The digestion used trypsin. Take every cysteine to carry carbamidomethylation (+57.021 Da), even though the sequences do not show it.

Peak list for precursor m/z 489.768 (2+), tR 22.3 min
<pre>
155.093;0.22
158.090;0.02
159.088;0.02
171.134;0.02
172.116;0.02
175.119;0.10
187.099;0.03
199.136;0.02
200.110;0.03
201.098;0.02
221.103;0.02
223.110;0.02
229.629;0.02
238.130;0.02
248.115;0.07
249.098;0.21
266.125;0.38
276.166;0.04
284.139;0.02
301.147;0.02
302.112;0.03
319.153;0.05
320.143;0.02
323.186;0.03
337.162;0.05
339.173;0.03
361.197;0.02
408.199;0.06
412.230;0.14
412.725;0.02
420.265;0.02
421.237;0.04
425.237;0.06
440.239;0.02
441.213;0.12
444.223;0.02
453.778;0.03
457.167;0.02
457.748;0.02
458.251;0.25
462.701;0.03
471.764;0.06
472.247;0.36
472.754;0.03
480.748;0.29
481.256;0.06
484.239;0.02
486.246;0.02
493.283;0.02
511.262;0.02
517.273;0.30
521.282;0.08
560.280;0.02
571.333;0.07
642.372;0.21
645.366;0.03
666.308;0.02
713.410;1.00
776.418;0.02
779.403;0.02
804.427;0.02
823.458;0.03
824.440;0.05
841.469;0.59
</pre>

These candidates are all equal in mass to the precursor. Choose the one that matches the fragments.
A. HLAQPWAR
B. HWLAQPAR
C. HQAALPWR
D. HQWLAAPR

C, namely HQAALPWR.

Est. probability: 99%
Peaks accounted for: y1-NH3 158.09; y1 175.12; a2 238.13; b2-H2O 248.12; b2-NH3 249.10; b2 266.13; internal-PW 284.14; b3-H2O 319.15; b3 337.16; y2 361.20; b4 408.20; y7-NH3++ 412.73; y7++ 421.24; y3-H2O 440.24; y3 458.25; parent-NH3++ 481.26; b5 521.28; y4 571.33; y5 642.37; y6 713.41; y7-NH3 824.44; y7 841.47